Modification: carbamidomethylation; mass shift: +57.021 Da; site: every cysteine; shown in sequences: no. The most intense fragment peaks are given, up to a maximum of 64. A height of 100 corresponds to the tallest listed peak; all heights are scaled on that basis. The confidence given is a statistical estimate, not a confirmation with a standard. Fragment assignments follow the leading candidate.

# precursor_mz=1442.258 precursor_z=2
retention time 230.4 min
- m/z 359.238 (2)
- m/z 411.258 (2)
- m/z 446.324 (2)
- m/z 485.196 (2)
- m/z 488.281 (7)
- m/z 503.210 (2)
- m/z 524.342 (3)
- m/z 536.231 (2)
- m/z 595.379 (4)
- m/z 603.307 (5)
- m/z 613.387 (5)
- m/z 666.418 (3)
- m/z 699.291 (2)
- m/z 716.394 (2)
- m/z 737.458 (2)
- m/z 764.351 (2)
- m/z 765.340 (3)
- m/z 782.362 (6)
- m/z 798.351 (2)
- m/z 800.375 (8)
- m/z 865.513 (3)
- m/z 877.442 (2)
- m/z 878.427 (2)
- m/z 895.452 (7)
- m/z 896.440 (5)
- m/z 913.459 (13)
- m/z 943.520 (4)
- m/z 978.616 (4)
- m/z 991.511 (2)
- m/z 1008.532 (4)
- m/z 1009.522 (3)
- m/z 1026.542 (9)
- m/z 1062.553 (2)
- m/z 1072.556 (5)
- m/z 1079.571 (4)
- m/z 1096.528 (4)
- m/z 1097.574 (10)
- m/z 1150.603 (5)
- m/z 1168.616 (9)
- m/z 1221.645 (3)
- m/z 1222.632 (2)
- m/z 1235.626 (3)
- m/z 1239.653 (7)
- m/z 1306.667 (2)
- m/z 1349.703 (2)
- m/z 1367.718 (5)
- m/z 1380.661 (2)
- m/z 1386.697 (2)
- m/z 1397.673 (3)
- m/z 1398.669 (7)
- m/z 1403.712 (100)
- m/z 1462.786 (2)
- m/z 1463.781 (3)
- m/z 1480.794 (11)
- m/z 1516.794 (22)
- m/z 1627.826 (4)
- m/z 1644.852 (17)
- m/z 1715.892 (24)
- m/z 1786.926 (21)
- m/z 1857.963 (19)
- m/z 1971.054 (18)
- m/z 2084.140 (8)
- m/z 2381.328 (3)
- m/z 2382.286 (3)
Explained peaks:
359.24: y3 +ALR
488.28: y4 +E
603.31: y5 +D
716.39: y6 +I
1072.56: y9 +QS(+27.99)L
1235.63: y10 +Y
1306.67: y11 +A
1403.71: y12 +P
1516.79: y13 +I
1644.85: y14 +Q
1715.89: y15 +A
1786.93: y16 +A
1857.96: y17 +A
1971.05: y18 +L
2084.14: y19 +I
503.21: b5
800.38: b8 +PSL
913.46: b9 +I
1026.54: b10 +L
1097.57: b11 +A
1168.62: b12 +A
1239.65: b13 +A
1367.72: b14 +Q
1480.79: b15 +I
1386.70: y12-NH3
1627.83: y14-NH3
485.20: b5-H2O
782.36: b8-H2O
895.45: b9-H2O
896.44: b9-NH3
1008.53: b10-H2O
1009.52: b10-NH3
1079.57: b11-H2O
1150.60: b12-H2O
1221.65: b13-H2O
1222.63: b13-NH3
1349.70: b14-H2O
1462.79: b15-H2O
411.26: int. PSLI
524.34: int. PSLIL
595.38: int. PSLILA
1463.78: b15-H2O M+1
Candidate peptides:
1. DATTNPSLILAAAQIPAYQS(+27.99)LIDEALR (0.85)
2. something else (0.15)
Mods: formylation on S20
Molecular formula: C127H207N33O43
Monoisotopic mass: 2882.5026 Da
Backbone bonds with an ion: 16 of 26
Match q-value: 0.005
Measured neutral mass: 2882.501 Da

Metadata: The proteins underwent trypsin digestion. Data were collected with HCD fragmentation on Q Exactive.